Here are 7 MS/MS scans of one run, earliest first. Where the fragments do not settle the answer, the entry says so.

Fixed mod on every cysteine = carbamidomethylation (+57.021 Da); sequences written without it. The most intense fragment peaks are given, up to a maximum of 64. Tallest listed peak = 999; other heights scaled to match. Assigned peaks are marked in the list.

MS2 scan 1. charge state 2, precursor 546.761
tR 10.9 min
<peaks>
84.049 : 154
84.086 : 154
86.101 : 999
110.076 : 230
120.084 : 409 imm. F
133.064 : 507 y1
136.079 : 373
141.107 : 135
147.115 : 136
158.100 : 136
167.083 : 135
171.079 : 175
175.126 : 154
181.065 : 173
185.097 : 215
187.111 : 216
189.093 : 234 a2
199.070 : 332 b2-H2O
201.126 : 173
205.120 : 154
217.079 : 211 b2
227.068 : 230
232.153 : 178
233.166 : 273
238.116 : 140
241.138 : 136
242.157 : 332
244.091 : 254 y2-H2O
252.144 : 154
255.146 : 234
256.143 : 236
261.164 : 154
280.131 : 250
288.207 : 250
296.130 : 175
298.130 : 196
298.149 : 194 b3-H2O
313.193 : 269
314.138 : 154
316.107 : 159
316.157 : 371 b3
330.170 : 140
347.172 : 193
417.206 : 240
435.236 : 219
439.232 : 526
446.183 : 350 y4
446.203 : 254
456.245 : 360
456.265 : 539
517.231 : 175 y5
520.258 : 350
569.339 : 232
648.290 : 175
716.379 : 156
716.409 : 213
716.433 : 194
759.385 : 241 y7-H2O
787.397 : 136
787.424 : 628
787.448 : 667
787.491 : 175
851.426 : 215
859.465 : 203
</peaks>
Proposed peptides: {"ESVFIAPSEN": "fairly confident"}

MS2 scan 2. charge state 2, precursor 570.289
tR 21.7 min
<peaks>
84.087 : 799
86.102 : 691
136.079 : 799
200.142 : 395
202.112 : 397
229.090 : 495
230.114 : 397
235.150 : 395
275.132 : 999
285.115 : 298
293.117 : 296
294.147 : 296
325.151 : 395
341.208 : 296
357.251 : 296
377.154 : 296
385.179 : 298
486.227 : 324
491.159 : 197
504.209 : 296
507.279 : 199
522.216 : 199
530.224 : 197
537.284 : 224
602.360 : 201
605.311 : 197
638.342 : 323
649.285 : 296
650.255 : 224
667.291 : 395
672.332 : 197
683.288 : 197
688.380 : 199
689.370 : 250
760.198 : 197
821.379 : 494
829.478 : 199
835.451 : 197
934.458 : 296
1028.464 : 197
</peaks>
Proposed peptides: not identified

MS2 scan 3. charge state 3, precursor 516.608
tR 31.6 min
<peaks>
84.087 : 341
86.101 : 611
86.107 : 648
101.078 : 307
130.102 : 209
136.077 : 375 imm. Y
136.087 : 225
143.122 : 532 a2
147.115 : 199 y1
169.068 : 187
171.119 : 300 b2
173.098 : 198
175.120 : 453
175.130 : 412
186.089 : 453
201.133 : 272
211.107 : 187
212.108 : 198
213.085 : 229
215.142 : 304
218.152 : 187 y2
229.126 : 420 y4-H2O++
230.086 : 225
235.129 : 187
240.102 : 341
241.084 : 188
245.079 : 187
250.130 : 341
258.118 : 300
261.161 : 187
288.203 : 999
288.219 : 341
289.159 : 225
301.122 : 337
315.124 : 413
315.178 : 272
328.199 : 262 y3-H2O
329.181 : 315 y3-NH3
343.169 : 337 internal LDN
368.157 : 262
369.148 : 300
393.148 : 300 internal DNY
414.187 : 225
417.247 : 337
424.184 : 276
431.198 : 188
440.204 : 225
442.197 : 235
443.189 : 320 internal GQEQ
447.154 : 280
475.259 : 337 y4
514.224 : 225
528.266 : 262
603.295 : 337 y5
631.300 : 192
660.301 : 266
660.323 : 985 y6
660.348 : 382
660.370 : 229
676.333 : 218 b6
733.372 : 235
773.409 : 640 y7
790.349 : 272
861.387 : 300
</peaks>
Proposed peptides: {"AVLDNYVIGQEQAK": "fairly confident"}

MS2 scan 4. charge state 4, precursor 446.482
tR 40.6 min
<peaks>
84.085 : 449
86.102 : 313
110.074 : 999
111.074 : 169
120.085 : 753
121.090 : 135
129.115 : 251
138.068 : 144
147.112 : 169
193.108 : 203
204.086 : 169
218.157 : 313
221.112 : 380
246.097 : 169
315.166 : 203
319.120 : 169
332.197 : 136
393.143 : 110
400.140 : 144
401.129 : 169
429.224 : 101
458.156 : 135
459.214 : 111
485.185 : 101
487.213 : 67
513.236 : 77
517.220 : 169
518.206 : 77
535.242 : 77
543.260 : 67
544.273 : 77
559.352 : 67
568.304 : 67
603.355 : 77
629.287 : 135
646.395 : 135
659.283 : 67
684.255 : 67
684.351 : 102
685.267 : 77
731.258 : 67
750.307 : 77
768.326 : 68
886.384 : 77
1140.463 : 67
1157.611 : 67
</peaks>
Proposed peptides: none found

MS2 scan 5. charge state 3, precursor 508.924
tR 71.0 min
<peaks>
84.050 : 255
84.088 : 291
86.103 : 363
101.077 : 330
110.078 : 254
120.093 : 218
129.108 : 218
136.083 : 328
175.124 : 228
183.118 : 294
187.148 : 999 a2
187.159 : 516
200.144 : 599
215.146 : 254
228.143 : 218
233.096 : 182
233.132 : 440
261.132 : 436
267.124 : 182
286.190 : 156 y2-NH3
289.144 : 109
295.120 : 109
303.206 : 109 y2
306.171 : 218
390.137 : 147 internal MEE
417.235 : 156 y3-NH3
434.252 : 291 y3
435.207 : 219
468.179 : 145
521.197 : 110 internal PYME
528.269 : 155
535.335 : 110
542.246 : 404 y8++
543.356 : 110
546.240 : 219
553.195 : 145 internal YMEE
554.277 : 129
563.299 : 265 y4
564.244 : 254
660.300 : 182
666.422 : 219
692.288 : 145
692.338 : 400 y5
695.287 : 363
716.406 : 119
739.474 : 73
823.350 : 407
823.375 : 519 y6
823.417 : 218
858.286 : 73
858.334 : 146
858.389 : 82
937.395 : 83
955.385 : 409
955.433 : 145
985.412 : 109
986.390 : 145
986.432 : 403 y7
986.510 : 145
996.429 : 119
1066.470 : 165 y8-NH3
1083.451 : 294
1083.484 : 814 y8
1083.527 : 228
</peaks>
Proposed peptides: {"TLNLPYMEEMRK": "confident"}

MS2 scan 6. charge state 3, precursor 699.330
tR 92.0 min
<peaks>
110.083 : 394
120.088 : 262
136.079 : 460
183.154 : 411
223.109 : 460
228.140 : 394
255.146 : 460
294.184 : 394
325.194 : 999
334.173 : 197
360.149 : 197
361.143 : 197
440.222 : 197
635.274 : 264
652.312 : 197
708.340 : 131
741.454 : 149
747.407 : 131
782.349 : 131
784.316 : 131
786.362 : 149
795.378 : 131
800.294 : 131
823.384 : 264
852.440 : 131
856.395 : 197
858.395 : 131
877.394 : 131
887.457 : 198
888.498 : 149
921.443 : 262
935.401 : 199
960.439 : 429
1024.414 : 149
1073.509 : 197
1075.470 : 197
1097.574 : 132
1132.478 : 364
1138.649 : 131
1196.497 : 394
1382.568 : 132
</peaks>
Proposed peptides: not identified

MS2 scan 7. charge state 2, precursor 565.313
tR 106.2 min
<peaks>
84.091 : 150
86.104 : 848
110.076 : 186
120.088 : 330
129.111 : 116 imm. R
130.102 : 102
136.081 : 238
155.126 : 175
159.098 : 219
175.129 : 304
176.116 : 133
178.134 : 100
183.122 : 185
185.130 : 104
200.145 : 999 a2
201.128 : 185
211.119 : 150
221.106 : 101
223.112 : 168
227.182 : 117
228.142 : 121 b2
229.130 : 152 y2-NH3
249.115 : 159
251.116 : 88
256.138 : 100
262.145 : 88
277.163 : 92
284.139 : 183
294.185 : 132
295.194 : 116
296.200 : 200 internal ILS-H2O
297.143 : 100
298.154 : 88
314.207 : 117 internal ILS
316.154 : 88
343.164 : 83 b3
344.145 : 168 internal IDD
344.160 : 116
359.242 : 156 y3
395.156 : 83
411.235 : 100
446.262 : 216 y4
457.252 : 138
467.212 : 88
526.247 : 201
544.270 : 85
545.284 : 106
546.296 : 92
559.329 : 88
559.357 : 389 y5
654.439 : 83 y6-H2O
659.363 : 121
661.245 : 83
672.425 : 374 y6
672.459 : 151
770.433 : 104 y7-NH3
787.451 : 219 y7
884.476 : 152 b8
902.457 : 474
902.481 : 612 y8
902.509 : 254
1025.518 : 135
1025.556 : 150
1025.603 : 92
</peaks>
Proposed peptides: {"NIDDILSIAR": "fairly confident"}

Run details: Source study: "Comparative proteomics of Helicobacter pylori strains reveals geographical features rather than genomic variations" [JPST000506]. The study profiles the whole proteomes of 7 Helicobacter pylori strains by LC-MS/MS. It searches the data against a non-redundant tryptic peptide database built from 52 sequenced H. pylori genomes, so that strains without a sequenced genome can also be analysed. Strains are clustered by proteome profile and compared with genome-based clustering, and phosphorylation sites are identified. The sample: organism: Helicobacter pylori. The sample was digested using trypsin.